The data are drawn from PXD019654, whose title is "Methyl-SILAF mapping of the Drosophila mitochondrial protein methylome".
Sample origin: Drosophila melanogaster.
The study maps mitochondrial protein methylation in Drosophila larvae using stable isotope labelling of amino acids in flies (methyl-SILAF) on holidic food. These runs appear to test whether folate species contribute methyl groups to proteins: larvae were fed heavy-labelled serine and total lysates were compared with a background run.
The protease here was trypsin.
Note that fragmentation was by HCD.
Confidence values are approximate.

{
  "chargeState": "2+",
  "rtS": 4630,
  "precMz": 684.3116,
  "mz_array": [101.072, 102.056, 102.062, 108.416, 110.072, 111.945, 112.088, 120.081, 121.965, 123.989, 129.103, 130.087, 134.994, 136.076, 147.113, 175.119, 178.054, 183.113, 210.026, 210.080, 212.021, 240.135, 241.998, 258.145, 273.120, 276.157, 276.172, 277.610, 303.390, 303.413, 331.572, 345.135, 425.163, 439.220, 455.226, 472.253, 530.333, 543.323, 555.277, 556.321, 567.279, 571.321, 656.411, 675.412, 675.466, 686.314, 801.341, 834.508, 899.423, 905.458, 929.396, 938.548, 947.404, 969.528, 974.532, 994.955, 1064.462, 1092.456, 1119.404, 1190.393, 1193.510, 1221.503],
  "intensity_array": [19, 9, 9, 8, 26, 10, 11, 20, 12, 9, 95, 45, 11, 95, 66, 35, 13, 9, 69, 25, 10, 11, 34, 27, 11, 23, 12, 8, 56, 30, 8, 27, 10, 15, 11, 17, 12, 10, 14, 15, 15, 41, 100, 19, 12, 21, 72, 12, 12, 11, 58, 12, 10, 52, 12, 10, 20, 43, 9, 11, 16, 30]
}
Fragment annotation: Imm-Q 101.07, Imm-E 102.06, Imm-R-NH3 112.09, y_1-H2O 129.10, y_1-NH3 130.09, Imm-Y 136.08, y_1 147.11, y_2-H2O 258.15, y_2 276.16, b_2 345.14, b_3-NH3 425.16, y_3 439.22, b_4 555.28, y_4 567.28, b_5 686.31, b_6 801.34, b_7 929.40, a_8 1064.46, b_8 1092.46, a_9 1193.51, b_9 1221.50
Top candidate: [+27.9949]-C[+57.0215]RPLMDQYEK
Chance of being right: 0.80
Lower-ranked matches: none
Measured neutral mass: 1366.609 Da